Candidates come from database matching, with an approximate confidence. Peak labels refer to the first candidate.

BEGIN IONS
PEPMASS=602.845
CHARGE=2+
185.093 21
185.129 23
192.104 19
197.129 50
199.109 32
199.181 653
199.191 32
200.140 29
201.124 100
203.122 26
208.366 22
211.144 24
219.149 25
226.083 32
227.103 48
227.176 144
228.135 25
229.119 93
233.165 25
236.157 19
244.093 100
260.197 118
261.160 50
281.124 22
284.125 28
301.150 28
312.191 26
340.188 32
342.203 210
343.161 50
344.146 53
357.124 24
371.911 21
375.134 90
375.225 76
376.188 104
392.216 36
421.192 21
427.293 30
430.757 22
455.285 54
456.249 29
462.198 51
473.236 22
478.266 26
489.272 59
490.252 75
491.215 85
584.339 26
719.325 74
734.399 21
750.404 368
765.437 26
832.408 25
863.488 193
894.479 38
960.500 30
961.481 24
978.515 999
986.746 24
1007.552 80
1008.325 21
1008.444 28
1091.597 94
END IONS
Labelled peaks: y2 260.197, y3 375.225, y4 490.252, y6 750.404, y7 863.488, y8 978.515, y9 1091.597, b2 227.176, b3 342.203, b4 455.285, y8-H2O 960.500, y8-NH3 961.481, b5-H2O 584.339, a2 199.181, a4 427.293, internal-ID-CO 201.124, internal-ID 229.119, internal-IF-CO 233.165, internal-IF 261.160, internal-IDD 344.146, internal-DIF 376.188, internal-IDIF 489.272, internal-FIDD 491.215
Candidate sequences:
1. LIDIFIDDLK (0.99)
Matched intensity: 72%; Bond coverage: 7 of 9; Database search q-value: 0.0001; Species: Saccharomyces cerevisiae; Neutral mass: 1203.675 Da

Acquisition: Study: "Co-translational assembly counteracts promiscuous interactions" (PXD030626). Origin (species): Saccharomyces cerevisiae. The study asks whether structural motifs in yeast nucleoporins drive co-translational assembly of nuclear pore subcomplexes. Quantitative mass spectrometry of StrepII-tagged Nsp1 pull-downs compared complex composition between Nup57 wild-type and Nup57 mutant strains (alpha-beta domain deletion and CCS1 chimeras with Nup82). Conditions of this sample: material: affinity pull-down eluate. Enzyme used for proteolysis: trypsin. The measurements were made on Orbitrap Fusion Lumos. Processing: isotope clusters collapsed and converted to charge 1; other peaks left as measured.